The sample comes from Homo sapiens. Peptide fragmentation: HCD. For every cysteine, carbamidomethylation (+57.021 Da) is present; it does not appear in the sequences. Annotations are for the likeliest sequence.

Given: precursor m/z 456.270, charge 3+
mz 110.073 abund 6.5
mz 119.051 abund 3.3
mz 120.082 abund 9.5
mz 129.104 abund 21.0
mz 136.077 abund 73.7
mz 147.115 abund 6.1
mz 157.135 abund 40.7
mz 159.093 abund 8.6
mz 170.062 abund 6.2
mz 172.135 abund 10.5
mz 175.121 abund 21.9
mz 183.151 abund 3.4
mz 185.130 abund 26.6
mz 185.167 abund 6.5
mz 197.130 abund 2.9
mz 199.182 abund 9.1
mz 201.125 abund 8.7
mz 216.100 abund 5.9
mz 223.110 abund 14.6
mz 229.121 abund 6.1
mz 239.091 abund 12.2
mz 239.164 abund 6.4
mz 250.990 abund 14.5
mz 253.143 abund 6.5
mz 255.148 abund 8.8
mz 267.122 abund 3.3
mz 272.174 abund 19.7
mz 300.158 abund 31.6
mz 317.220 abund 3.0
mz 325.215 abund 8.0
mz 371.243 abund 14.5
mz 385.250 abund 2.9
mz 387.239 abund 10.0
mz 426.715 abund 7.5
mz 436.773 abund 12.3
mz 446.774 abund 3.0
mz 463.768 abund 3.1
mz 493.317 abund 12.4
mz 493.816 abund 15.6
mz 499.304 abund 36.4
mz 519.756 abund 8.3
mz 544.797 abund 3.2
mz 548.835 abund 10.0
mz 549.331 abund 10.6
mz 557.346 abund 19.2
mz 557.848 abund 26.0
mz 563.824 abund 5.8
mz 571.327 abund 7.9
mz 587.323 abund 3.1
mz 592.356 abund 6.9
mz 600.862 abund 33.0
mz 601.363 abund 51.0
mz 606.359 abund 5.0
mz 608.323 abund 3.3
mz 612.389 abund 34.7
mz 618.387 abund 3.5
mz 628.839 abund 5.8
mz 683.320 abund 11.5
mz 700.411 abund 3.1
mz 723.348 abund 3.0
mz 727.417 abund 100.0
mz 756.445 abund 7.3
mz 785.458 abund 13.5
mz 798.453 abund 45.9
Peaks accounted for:
175.121	y1
272.174	y2
371.243	y3
499.304	y4
612.389	y5
727.417	y6
798.453	y7
255.148	y2-NH3
300.158	internal LAD
159.093	imm(W)
Assignment: WLRLADLQVPR, probability 90%
PTMs: none
Chemical formula: C63H103N19O15
Calculated monoisotopic mass: 1365.7881 Da
Intensity explained: 34%
Backbone bonds with an ion: 7 of 10
Protein match: Kelch-like ECH-associated protein 1 (KEAP1, Q14145)
Location: 352-362
Order not fixed by the main ion series: W1-L4